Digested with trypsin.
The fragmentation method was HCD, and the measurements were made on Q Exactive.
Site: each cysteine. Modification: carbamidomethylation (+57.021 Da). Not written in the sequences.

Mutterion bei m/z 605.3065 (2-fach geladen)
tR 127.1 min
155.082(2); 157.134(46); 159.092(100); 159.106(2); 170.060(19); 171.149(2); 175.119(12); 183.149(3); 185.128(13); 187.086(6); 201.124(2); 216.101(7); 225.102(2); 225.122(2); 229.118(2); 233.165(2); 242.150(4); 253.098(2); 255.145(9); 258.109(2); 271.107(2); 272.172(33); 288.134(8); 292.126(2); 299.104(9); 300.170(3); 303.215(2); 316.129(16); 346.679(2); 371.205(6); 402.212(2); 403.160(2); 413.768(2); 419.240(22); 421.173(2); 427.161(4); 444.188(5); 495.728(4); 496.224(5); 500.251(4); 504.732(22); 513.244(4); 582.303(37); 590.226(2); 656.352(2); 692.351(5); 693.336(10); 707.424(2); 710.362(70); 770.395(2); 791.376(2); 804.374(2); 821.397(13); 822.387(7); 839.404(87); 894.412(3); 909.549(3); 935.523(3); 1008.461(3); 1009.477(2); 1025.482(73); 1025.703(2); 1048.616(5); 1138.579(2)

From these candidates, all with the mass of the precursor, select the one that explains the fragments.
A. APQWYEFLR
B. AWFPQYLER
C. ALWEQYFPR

Answer C: ALWEQYFPR. Matched b and y fragment ions: 2 for A, 2 for B and 12 for C.

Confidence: firm
Fragment matches:
157.134 a2
159.092 immonium W
175.119 y1
185.128 b2
255.145 y2-NH3
258.109 int(EQ)
272.172 y2
288.134 int(WE-CO)
300.170 int(LW)
316.129 int(WE)
371.205 b3
402.212 y3-NH3
403.160 int(EQY-H2O)
419.240 y3
421.173 int(EQY)
444.188 int(WEQ)
500.251 b4
504.732 y7-NH3(2+)
513.244 y7(2+)
582.303 y4
693.336 y5-NH3
710.362 y5
791.376 b6
821.397 y6-H2O
839.404 y6
1008.461 y7-NH3
1025.482 y7